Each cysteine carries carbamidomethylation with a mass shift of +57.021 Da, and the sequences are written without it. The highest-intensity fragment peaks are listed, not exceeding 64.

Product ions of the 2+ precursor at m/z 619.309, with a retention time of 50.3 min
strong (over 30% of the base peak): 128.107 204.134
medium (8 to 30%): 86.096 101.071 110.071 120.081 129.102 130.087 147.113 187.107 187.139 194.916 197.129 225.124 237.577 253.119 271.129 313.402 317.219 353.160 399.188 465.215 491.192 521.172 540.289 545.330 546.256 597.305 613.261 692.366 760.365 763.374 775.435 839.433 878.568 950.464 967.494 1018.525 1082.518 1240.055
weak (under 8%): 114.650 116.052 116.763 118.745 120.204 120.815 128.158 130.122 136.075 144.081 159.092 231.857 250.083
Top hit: [Acetyl]-LDQFM[Oxidation]DLIGK (good)
Molecular formula: C55H88N12O18S
Monoisotopic mass: 1236.6060 Da
Explained intensity: 64%
Cleavages seen: 8 of 9
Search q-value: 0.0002
Residues the ladder does not order: D6-L7
Peak identities: 86.096: imm. L/I, 101.071: imm. Q, 120.081: imm. F, 128.107: a1, 129.102: y1-18, 130.087: y1-17, 147.113: y1, 187.107: y2-17, 204.134: y2, 253.119: b2-18, 271.129: b2, 317.219: y3, 399.188: b3, 545.330: y5, 546.256: b4, 692.366: y6, 775.435: y7-64, 839.433: y7, 950.464: y8-17, 967.494: y8, 1018.525: y9-64, 1082.518: y9

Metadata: Sample organism: Prevotella intermedia ATCC 25611 = DSM 20706. Sample conditions: strain: ATCC 25611. Cleavage enzyme: trypsin. Instrument for these spectra: Orbitrap Fusion Lumos.